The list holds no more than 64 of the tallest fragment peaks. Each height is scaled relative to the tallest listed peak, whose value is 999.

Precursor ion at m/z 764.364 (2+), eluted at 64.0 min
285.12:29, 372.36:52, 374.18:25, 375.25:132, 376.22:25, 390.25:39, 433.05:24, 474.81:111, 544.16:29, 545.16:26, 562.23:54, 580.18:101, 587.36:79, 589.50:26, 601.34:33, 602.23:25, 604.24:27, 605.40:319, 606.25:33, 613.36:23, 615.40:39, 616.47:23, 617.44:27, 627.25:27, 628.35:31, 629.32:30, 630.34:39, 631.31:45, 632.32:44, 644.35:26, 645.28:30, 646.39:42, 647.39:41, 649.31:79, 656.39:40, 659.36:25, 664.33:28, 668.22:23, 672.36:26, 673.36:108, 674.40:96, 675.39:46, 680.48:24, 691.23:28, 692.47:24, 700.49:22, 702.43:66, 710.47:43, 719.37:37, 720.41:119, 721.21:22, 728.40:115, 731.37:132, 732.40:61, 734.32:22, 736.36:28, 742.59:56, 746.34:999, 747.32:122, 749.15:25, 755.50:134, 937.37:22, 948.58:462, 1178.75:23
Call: M[Oxidation]DSTEPPYSQK[TMT6plex]
Confidence in the match: firm
Modifications: oxidation on M1 and a TMT 6/10/11-plex tag on K11
Elemental formula: C62[13C]4H103N14[15N]O24S
Backbone bonds with an ion: 3 of 10
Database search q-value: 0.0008
From protein: Elongation factor 1-alpha 1 (Eef1a1, P10126)
Position in protein: 155-165
Neutral mass: 1526.713 Da
Stretches of unproven order: M1-S3, T4-E5, P6-Y8, S9-K11
Peak assignments:
285.12:29 <unknown>, 372.36:52 <unknown>, 374.18:25 <unknown>, 375.25:132 <unknown>, 376.22:25 <unknown>, 390.25:39 <unknown>, 433.05:24 <b4-H2O>, 474.81:111 <y6^2>, 544.16:29 <unknown>, 545.16:26 <unknown>, 562.23:54 <b5-H2O>, 580.18:101 <b5>, 587.36:79 <unknown>, 589.50:26 <unknown>, 601.34:33 <unknown>, 602.23:25 <unknown>, 604.24:27 <unknown>, 605.40:319 <unknown>, 606.25:33 <unknown>, 613.36:23 <unknown>, 615.40:39 <unknown>, 616.47:23 <unknown>, 617.44:27 <unknown>, 627.25:27 <unknown>, 628.35:31 <unknown>, 629.32:30 <unknown>, 630.34:39 <unknown>, 631.31:45 <unknown>, 632.32:44 <unknown>, 644.35:26 <unknown>, 645.28:30 <unknown>, 646.39:42 <unknown>, 647.39:41 <unknown>, 649.31:79 <unknown>, 656.39:40 <unknown>, 659.36:25 <b6-H2O>, 664.33:28 <unknown>, 668.22:23 <unknown>, 672.36:26 <unknown>, 673.36:108 <unknown>, 674.40:96 <unknown>, 675.39:46 <unknown>, 680.48:24 <unknown>, 691.23:28 <unknown>, 692.47:24 <unknown>, 700.49:22 <unknown>, 702.43:66 <unknown>, 710.47:43 <unknown>, 719.37:37 <unknown>, 720.41:119 <unknown>, 721.21:22 <unknown>, 728.40:115 <unknown>, 731.37:132 <unknown>, 732.40:61 <unknown>, 734.32:22 <unknown>, 736.36:28 <y4-H2O>, 742.59:56 <unknown>, 746.34:999 <a7>, 747.32:122 <unknown>, 749.15:25 <unknown>, 755.50:134 <precursor-H2O^2>, 937.37:22 <b8>, 948.58:462 <y6>, 1178.75:23 <y8>

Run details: Organism: Mus musculus. Biotinylated probe pulldowns from NIH3T3 cell lysates; on-bead reduction, alkylation and trypsin digestion; C18 stage-tip desalting; TMT6/TMT10 labelling or label-free; Orbitrap Eclipse with real-time search and Q Exactive HF. The sample: strain: NIH3T3; material: cell lysate; extract: biotinylated 20(S)-hydroxycholesterol probe pulldown; method: TMT6plex labelling, real-time search. Protease: trypsin. Fragment ions were generated by CID. Fragment tolerance: 0.5 m/z.